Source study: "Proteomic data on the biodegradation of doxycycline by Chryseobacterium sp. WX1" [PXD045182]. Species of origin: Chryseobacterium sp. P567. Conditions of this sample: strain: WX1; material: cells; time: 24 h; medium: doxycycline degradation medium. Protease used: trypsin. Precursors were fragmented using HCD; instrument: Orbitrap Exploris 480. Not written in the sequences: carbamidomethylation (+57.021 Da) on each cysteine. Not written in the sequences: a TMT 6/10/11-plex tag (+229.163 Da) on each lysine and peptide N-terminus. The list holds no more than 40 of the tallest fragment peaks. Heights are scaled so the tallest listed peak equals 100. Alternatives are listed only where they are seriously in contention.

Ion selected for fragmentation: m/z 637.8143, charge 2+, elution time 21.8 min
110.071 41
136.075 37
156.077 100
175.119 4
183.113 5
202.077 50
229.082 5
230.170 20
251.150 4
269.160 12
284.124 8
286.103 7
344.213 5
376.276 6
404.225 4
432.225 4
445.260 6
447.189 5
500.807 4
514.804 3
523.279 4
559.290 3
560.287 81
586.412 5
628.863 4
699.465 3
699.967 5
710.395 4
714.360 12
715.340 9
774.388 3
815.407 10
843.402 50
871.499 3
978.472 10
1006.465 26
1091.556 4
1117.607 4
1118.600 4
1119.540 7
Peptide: NTDPGEYLH [high]
Modifications: only the fixed ones; Molecular formula: C53[13C]4H84N13[15N]O19; Calculated monoisotopic mass: 1273.6142 Da; Error: -0.1 ppm; Bond coverage: 7 of 8; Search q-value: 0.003; Observed mass: 1273.614 Da; Termini: one end was not made by the enzyme
Labelled peaks: imm(H) at 110.071, imm(Y) at 136.075, y1+ at 156.077, whole tag at 230.170, y2-H2O+ at 251.150, y2+ at 269.160, int(PGE) at 284.124, b1+ at 344.213, y3+ at 432.225, b2+ at 445.260, int(PGEY) at 447.189, b3+ at 560.287, b5+ at 714.360, y6+ at 715.340, a6+ at 815.407, b6+ at 843.402, a7+ at 978.472, b7+ at 1006.465, a8+ at 1091.556, b8+ at 1119.540